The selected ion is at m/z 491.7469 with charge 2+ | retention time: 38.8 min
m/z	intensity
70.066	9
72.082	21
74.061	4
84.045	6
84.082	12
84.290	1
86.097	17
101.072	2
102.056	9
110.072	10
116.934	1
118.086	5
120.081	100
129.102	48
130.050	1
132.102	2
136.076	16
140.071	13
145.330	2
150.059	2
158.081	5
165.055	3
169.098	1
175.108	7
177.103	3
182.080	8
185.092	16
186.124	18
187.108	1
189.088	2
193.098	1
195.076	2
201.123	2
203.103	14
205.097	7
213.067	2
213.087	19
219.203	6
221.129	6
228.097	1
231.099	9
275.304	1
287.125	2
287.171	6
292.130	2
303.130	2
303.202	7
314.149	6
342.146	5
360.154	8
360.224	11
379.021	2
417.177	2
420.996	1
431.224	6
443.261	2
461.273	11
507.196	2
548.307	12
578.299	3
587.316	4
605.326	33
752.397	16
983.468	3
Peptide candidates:
- ETFGSTGKGV (prob. 0.99)
Explained intensity: 62%
Cleavages seen: 8 of 9
Protein match: Methionine aminopeptidase 2 (METAP2, P50579)
Location: 364-373
Taxon: Homo sapiens
Peak identities:
immonium V: 72.082
immonium T: 74.061
immonium E-H2O: 84.045
immonium K-NH3: 84.082
a1: 102.056
y1: 118.086
immonium F: 120.081
y2: 175.108
internal-FG-CO: 177.103
internal-GK: 186.124
internal-ST: 189.088
a2: 203.103
internal-FG: 205.097
b2-H2O: 213.087
b2: 231.099
internal-TGK: 287.171
internal-FGS: 292.130
internal-GSTG: 303.130
y3: 303.202
b3-H2O: 360.154
y4: 360.224
b4-H2O: 417.177
y5-H2O: 443.261
y5: 461.273
y6: 548.307
y7-H2O: 587.316
y7: 605.326
y8: 752.397

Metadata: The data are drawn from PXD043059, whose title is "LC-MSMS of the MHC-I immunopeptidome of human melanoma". The sample originates from Homo sapiens. The sample: extract: MHC class I immunoprecipitated peptides. The peptides were not produced by a protease digestion step. The mass spectrometer used for acquisition was orbitrap.